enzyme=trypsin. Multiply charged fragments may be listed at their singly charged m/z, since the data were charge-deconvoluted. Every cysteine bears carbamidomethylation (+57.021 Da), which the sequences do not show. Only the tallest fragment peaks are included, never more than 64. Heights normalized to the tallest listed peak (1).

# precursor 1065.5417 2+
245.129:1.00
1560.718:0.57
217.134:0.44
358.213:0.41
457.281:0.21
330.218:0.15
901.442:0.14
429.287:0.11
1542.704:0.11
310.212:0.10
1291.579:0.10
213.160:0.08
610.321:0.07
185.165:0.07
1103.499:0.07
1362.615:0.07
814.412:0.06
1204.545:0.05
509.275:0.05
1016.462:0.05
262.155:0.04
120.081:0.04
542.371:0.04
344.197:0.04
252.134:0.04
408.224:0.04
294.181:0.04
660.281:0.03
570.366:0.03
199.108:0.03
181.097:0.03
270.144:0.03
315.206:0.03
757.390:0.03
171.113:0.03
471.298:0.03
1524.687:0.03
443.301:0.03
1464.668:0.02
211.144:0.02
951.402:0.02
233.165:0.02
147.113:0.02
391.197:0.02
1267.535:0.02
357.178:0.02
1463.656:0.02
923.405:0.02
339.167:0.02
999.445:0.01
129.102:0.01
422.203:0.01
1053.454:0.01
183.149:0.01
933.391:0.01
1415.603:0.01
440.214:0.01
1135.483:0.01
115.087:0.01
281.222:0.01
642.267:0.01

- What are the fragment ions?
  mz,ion
147.11,y1 +K
294.18,y2 +F
408.22,y3 +N
509.28,y4 +T
610.32,y5 +T
757.39,y6 +F
814.41,y7 +G
901.44,y8 +S
1016.46,y9 +D
1103.50,y10 +S
1204.55,y11 +T
1291.58,y12 +S
1362.62,y13 +A
1463.66,y14 +T
1560.72,y15 +P
213.16,b2 +VL
310.21,b3 +P
457.28,b4 +F
570.37,b5 +I
129.10,y1-H2O
391.20,y3-NH3
999.45,y9-NH3
1542.70,y15-H2O
185.17,a2
429.29,a4
542.37,a5
171.11,PT-CO internal
181.10,PT-H2O internal
183.15,LP-CO internal
199.11,PT internal
211.14,LP internal
217.13,PF-CO internal
245.13,PF internal
252.13,PTA-H2O internal
270.14,PTA internal
357.18,PTAS internal
358.21,LPF internal
471.30,LPFI internal
120.08,F immonium
1464.67,y14 M+1

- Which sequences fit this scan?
  VLPFIPTASTSDSGFTTNFK 99%

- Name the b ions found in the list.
  b2, b3, b4 and b5.

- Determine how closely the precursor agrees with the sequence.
  Theory gives m/z 1065.5413; the error is then +0.4 ppm.

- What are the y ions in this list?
  y1, y2, y3, y4, y5, y6, y7, y8, y9, y10, y11, y12, y13, y14 and y15.

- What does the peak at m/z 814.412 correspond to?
  What appears at m/z 814.412 is y7, namely the last 7 residues (GFTTNFK), charge 1+.